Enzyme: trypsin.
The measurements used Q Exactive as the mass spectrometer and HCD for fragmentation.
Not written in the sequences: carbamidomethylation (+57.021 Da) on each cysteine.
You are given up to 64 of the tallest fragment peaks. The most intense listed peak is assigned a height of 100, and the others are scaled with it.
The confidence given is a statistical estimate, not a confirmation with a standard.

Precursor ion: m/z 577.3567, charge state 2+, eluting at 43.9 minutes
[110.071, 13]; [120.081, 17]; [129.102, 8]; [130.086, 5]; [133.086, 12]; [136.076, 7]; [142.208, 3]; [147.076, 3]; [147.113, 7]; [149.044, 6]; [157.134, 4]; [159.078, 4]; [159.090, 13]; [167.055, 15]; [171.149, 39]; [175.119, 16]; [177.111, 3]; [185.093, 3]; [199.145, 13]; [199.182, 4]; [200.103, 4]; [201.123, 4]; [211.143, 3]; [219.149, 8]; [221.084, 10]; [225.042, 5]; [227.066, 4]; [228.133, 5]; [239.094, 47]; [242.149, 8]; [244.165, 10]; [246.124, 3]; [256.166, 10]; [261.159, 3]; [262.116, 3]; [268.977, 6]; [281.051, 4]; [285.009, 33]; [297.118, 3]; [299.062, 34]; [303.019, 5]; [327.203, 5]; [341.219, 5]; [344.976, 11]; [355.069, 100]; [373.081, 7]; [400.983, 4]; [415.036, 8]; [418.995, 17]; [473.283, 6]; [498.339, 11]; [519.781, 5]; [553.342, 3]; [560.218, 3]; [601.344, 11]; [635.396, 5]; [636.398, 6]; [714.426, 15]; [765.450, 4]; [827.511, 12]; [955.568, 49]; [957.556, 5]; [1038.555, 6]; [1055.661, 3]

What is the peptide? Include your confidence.
VVGALLQNALR [0.99]

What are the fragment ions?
[(171.149, "a2"), (175.119, "y1"), (199.145, "b2"), (228.133, "int. VGA"), (242.149, "int. GAL"), (256.166, "b3"), (327.203, "b4"), (341.219, "int. VGAL"), (473.283, "y4"), (601.344, "y5"), (714.426, "y6"), (827.511, "y7"), (955.568, "y9")]

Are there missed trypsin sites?
Count: 0.

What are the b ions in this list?
b2, b3 and b4.